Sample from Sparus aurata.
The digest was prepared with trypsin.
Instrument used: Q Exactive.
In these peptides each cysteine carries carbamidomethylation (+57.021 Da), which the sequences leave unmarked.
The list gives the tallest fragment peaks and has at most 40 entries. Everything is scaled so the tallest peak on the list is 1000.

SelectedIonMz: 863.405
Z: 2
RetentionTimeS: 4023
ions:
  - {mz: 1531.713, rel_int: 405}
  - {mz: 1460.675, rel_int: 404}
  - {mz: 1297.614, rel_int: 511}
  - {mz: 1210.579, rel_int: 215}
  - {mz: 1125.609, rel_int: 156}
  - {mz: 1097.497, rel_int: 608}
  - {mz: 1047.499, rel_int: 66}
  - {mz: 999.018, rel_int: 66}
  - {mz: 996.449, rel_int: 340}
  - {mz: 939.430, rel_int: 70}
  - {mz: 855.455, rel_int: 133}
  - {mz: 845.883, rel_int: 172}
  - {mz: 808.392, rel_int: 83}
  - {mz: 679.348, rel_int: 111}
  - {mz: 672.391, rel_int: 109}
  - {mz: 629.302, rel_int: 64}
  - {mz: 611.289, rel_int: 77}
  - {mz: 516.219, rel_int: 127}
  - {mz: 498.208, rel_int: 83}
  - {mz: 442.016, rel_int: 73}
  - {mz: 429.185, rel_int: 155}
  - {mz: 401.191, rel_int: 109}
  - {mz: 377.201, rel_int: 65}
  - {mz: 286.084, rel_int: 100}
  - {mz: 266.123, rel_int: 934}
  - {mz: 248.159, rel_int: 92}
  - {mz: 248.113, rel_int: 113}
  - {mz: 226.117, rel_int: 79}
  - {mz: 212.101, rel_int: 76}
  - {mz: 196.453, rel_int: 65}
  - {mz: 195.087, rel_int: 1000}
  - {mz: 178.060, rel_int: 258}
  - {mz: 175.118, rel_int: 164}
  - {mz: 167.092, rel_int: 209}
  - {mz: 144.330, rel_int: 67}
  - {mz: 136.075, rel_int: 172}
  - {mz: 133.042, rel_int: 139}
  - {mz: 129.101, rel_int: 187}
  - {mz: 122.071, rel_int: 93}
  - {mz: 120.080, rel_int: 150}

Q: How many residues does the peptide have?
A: 15 residues in total.

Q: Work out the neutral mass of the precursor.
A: In daltons, 1724.795, from (m/z − 1.00728) × 2.

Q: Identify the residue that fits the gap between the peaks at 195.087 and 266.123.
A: For a gap of 71.036, the match is alanine (A), with residue mass 71.037.

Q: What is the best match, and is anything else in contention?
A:
1. GHAYSITGMEQVNYR	99%

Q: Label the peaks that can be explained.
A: 195.087 (b2), 266.123 (b3), 1097.497 (y9), 1297.614 (y11), 1531.713 (y13), 1460.675 (y12), 996.449 (y8), 1210.579 (y10), 167.092 (a2), 136.075 (immonium Y), 175.118 (y1), 429.185 (b4), 516.219 (b5), 248.113 (b3-H2O), 679.348 (y5), 401.191 (a4), 498.208 (b5-H2O), 808.392 (y6), 611.289 (b6-H2O), 939.430 (y7), 629.302 (b6)

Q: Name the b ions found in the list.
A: b2, b3, b4, b5 and b6.